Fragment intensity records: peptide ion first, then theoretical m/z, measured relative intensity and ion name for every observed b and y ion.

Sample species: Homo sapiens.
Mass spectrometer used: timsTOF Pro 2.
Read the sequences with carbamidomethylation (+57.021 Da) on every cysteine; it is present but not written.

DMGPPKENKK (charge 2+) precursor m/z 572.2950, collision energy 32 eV
247.075(575) b2
275.208(612) y2
304.096(425) b3
389.251(312) y3
401.149(549) b4
518.293(312) y4
626.297(162) b6
646.388(287) y5
743.441(712) y6
755.339(275) b7
840.494(400) y7
897.515(999) y8
997.477(250) b9

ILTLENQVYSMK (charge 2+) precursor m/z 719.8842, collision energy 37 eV
328.223(445) b3
365.185(172) y3
441.307(234) b4
528.249(999) y4
627.317(468) y5
755.376(86) y6
869.419(86) y7
998.461(460) y8
1111.545(211) y9
1212.593(265) y10

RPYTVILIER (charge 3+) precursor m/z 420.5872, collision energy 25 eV
417.224(250) b3
417.246(288) y3
518.272(333) b4
530.330(515) y4
617.341(159) b5
643.414(999) y5
730.425(166) b6
843.509(394) b7

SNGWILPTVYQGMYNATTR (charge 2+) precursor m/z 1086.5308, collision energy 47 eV
377.214(906) y3
448.251(222) y4
562.294(407) y5
725.358(906) y6
913.420(962) y8
968.520(389) b9
1041.478(943) y9
1204.542(796) y10
1303.610(555) y11
1501.710(999) y13
1614.794(684) y14